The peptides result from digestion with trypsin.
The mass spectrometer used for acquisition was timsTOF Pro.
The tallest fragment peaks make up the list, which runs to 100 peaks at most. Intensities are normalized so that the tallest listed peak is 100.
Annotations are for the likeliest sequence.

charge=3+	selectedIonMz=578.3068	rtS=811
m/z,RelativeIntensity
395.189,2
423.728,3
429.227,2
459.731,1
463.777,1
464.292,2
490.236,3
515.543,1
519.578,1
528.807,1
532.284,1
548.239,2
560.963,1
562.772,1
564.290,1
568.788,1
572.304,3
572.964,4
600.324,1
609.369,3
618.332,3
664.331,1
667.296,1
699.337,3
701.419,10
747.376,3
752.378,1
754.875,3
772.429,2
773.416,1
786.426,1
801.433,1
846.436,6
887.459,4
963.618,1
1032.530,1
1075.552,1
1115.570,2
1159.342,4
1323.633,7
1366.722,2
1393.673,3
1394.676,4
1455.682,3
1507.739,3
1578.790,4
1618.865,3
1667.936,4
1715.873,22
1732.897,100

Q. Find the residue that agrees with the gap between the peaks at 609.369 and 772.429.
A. The spacing comes out at 163.060. That corresponds to tyrosine (Y), residue mass 163.063.

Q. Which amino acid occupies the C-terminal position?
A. Arginine, i.e. R.

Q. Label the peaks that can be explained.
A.
m/z 423.728: y7++
m/z 464.292: b5-NH3
m/z 490.236: y4
m/z 562.772: y9++
m/z 572.304: precursor-H2O+++
m/z 600.324: y5-H2O
m/z 609.369: b7
m/z 618.332: y5
m/z 747.376: y6
m/z 772.429: b8
m/z 846.436: y7
m/z 887.459: b9
m/z 1115.570: b11
m/z 1323.633: y12
m/z 1394.676: y13
m/z 1507.739: y14
m/z 1578.790: y15
m/z 1732.897: precursor

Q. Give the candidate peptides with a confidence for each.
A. [Delta:H(2)C(2)]-KALAAAGYDVEKNNSR - strong

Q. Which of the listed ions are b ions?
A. b7, b8, b9 and b11.

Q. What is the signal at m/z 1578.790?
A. mz=1578.790; ion=y15; description=the last 15 residues (ALAAAGYDVEKNNSR), charge 1+

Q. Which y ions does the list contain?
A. y4, y5, y6, y7, y9, y12, y13, y14 and y15.